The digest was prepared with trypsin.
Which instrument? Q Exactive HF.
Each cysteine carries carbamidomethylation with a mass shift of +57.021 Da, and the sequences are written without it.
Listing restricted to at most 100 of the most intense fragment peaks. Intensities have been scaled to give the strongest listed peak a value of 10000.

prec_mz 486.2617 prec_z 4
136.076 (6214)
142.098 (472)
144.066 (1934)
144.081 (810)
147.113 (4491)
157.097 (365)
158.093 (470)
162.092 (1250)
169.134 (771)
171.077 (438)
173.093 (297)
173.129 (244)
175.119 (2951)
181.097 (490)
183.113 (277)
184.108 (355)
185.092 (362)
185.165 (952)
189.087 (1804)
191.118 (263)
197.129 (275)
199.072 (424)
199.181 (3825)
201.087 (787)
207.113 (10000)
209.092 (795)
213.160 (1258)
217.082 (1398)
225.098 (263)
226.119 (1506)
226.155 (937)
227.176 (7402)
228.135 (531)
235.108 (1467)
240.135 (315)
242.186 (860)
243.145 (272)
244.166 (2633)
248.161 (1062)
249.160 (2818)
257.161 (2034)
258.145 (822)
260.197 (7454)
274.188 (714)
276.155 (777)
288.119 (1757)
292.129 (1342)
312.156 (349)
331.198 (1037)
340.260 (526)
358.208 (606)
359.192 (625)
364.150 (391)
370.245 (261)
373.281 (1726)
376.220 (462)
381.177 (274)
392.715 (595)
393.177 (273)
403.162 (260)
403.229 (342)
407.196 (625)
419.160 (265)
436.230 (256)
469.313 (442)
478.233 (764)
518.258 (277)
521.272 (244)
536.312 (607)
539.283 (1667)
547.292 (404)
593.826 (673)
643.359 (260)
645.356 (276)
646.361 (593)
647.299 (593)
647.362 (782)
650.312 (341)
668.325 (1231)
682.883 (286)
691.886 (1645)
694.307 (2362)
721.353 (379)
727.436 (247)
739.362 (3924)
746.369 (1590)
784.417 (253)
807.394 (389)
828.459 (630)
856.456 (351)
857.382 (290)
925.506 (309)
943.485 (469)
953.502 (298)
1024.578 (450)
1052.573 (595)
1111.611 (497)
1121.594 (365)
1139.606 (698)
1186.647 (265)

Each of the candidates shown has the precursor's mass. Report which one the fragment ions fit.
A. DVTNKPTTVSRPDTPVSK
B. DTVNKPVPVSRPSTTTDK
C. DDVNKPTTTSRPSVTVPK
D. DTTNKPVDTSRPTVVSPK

Answer: D
How many b and y ions match? 3 for A, 2 for B, 4 for C and 10 for D.

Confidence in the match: very high
Ions assigned: 147.113 = y1 | 739.362 = b7-NH3 | 244.166 = y2 | 189.087 = a2 | 691.886 = y13²⁺ | 217.082 = b2 | 331.198 = y3 | 226.155 = y2-H2O | 593.826 = y11²⁺ | 536.312 = y10²⁺ | 199.072 = b2-H2O | 157.097 = y3-H2O²⁺ | 682.883 = y13-H2O²⁺ | 1186.647 = y11 | 643.359 = y12²⁺ | 727.436 = y7
Probable co-eluting peptide: VQVEDEVR (2+, m/z 487.25): 175.119 = y1 | 228.135 = b2 | 274.188 = y2 | 403.229 = y3 | 518.258 = y4 | 647.299 = y5 | 746.369 = y6